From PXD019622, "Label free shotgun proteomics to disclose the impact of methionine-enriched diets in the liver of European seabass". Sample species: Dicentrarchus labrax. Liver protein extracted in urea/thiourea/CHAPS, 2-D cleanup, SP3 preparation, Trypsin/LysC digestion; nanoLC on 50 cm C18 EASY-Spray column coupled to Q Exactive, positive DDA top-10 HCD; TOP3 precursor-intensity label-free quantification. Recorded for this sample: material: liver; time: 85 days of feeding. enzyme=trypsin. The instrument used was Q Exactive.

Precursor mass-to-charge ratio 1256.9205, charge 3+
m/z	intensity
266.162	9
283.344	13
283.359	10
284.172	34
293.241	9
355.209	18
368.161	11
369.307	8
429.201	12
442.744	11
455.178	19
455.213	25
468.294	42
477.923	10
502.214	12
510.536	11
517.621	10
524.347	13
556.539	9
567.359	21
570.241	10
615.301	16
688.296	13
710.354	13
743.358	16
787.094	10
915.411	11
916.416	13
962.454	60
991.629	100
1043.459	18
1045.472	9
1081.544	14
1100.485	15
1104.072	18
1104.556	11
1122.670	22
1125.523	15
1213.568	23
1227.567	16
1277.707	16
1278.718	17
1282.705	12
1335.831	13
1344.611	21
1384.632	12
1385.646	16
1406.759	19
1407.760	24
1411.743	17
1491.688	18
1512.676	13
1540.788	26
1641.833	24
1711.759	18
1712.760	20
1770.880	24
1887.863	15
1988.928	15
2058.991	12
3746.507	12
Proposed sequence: KEEDIGAGDQGLMFGYATDETEEC(cam)MPLTIVLAHK (almost certain)
Modified residues: carbamidomethylation on C24
Calculated mass: 3767.7369 Da
Explained intensity: 53%
Bonds covered: 21 of 33
From protein: S-adenosylmethionine synthase (mat1a, A0A8C4D966)
Taxon: Dicentrarchus labrax
Measured neutral mass: 3767.740 Da
Order taken from the database: K1-D4, G6-A7, G8-D9, G15-Y16, A17-D19, P26-I29, H33-K34
Annotation: {"266.162": "y2-H2O", "284.172": "y2", "355.209": "y3", "368.161": "int(FGY)", "468.294": "y4", "502.214": "b4", "524.347": "int(PLTIV)", "567.359": "y5", "615.301": "b5", "743.358": "b7", "915.411": "b9", "916.416": "b9 isotope", "991.629": "y9", "1043.459": "b10", "1100.485": "b11", "1122.670": "y10", "1213.568": "b12", "1282.705": "y11", "1344.611": "b13", "1411.743": "y12", "1491.688": "b14", "1540.788": "y13", "1641.833": "y14", "1711.759": "b16", "1712.760": "b16 isotope", "1770.880": "y15"}